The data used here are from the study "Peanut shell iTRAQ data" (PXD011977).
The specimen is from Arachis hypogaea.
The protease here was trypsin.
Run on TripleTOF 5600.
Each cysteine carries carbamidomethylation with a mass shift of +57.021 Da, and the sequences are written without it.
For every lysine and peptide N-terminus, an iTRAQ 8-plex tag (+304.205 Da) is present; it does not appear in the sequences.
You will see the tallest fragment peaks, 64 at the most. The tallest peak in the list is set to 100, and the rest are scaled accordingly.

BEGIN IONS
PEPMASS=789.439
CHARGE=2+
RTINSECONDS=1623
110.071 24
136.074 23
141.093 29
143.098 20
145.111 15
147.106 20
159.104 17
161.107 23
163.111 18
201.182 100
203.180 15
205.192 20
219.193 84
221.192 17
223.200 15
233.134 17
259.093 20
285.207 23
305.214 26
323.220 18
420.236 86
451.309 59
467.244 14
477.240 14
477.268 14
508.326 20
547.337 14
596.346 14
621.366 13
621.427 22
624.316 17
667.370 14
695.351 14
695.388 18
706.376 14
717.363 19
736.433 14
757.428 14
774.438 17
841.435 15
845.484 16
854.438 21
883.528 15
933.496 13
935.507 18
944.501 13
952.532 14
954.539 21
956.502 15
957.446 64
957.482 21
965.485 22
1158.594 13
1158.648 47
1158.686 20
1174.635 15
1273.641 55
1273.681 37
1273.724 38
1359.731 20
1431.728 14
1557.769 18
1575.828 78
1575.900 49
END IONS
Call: N[Deamidated]GFAFDIGK
Conf.: 99%
Modified residues: deamidation on N1
Elemental formula: C59[13C]14H112N16[15N]2O20
Intensity explained: 23%
Bond coverage: 6 of 8
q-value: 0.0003
Precursor neutral mass: 1576.863 Da
Marked peaks: 451.309: y1; 621.427: y3; 883.528: y5; 954.539: y6; 1158.648: y8; 420.236: b1; 477.268: b2; 957.446: b6; 596.346: a3; 305.214: tag ion